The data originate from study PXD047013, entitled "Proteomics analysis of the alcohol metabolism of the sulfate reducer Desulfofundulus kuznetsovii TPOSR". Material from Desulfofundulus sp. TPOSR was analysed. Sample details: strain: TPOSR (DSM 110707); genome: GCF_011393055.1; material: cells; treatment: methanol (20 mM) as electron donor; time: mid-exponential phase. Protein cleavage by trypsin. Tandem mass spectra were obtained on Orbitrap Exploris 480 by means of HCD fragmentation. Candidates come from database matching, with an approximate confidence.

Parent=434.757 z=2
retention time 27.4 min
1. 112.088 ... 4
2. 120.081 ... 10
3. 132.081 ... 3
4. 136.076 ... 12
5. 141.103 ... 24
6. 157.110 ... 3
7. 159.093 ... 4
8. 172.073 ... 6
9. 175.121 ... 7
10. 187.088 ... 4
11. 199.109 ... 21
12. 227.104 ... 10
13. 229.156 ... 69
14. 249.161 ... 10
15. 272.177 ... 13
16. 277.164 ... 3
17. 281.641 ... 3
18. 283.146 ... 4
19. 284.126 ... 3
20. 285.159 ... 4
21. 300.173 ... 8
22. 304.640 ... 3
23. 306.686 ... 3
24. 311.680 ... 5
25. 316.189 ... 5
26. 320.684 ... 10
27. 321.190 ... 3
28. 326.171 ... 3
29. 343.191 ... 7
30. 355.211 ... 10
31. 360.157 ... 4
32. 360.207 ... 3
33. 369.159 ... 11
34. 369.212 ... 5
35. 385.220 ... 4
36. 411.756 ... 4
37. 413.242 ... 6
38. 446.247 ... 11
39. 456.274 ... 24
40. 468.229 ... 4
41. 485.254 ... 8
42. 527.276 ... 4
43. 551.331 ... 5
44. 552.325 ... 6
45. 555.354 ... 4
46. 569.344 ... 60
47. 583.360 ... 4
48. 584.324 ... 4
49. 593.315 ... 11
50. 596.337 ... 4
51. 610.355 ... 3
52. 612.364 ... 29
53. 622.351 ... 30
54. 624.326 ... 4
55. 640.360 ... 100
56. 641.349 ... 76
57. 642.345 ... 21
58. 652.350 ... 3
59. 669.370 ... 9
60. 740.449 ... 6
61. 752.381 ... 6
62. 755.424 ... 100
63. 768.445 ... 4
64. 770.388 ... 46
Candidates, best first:
1) LWRPSPL (prob. 99%)
Calculated monoisotopic mass: 867.4967 Da
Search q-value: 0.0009
Precursor neutral mass: 867.499 Da
Cleavage: one end was not made by the enzyme
Interpreted peaks:
229.16,y2
316.19,y3
413.24,y4
569.34,y5
755.42,y6
300.17,b2
456.27,b3
277.16,b4++
640.36,b5
320.68,b5++
369.21,b6++
551.33,y5-H2O
622.35,b5-H2O
311.68,b5-H2O++
360.21,b6-H2O++
272.18,a2
612.36,a5
343.19,int WR
527.28,int WRPS
112.09,immonium R-NH3
159.09,immonium W